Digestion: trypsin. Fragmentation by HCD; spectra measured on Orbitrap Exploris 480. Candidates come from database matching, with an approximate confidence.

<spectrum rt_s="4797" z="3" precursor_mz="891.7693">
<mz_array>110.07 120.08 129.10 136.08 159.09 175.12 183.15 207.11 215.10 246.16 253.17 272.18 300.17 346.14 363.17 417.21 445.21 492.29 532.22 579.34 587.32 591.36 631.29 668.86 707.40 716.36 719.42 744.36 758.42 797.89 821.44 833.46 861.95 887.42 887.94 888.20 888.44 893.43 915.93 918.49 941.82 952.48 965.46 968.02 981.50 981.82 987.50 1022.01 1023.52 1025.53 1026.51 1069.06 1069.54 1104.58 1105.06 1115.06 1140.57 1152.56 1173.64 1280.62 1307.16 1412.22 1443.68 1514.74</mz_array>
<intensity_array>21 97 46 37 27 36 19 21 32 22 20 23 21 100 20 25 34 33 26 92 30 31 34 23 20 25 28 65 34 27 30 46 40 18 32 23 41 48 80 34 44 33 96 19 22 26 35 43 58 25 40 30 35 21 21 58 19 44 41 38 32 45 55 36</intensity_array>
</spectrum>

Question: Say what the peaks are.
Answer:
175.12,y1 +R
579.34,y5
707.40,y6 +Q
821.44,y7 +N
952.48,y8 +M
1023.52,y9 +A
1152.56,y10 +E
1280.62,y11 +Q
1443.68,y12 +Y
887.42,y16^2
915.93,y17^2 +G
965.46,y18^2 +V
1022.01,y19^2 +I
1115.06,y20^2 +W
215.10,b2 +VD
346.14,b3 +M
445.21,b4 +V
631.29,b5 +W
1026.51,b10-H2O
417.21,a4
272.18,internal WI-CO
300.17,internal WI
532.22,internal DMVW
110.07,H immonium
136.08,Y immonium
159.09,W immonium

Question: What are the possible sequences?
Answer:
- VDMVWIVGGSSVYQEAMNQPGHLR	99%
Likely also present: FSQMLHPIFEEASDVIKEEYPDKNQVVFAR, 4+, precursor 892.45. Ions: y2 246.16, b3 363.17, y4 492.29, y5 591.36, y6 719.42, y7 833.46, y10 1173.64